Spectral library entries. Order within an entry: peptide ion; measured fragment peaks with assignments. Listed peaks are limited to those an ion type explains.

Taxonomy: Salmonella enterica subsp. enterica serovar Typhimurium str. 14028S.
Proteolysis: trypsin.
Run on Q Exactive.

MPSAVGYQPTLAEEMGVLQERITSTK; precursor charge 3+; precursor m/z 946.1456
2608.3457:16 [y(24)], 2351.1858:100 [y(21)], 2294.1682:19 [y(20)], 2131.1160:12 [y(19)], 2113.0945:29 [y(19)-H2O], 2003.0490:97 [y(18)]
1691.8717:7 [y(15)], 1620.8167:5 [y(14)], 1491.7866:5 [y(13)], 1362.7357:10 [y(12)], 1261.1625:3 [y(23) 2+], 1231.7013:5 [y(11)]
1225.6384:20 [y(22) 2+], 1147.5880:3 [y(20) 2+], 1075.6115:4 [y(9)], 962.5352:4 [y(8)], 834.3734:5 [b(8)], 543.2617:2 [b(6)]
486.2397:10 [b(5)], 458.2443:6 [a(5)], 436.2403:2 [y(4)], 387.1703:7 [b(4)], 369.1581:3 [b(4)-H2O], 355.1973:8 [int(PSAV)]
316.1344:4 [b(3)], 298.1202:3 [b(3)-H2O], 256.1294:7 [int(PSA)], 238.1183:3 [int(PSA-H2O)]
Conf.: near certain